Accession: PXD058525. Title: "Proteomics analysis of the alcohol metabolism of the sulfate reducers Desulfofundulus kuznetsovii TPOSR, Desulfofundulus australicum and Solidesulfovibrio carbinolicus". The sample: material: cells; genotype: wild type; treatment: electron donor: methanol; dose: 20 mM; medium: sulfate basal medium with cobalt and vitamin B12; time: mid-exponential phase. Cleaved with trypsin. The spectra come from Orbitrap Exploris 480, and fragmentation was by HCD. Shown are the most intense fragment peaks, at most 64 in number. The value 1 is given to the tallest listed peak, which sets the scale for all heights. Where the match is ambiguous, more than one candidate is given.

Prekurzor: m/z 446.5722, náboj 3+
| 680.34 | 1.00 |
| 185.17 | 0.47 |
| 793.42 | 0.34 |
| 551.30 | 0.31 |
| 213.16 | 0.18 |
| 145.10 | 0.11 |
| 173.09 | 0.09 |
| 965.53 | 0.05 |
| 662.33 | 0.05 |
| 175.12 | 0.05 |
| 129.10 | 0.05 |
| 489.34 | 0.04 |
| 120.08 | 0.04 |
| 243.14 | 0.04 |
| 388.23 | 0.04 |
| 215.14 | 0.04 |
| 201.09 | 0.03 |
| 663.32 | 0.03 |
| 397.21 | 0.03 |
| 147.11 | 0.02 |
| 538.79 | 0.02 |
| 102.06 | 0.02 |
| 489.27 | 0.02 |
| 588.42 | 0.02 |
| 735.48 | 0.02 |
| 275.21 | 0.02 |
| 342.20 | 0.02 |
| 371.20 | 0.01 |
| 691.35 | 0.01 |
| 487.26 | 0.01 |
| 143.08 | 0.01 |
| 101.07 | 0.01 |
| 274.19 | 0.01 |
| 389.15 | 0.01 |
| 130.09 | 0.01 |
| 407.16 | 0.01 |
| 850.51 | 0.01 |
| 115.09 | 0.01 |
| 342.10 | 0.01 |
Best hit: ATAESDRAFTLR (confidence 45%)
Ions assigned: {"imm E": 102.06, "imm F": 120.08, "a2": 145.10, "b2": 173.09, "y1": 175.12, "y9-H2O(2+)": 538.79, "y8": 965.53}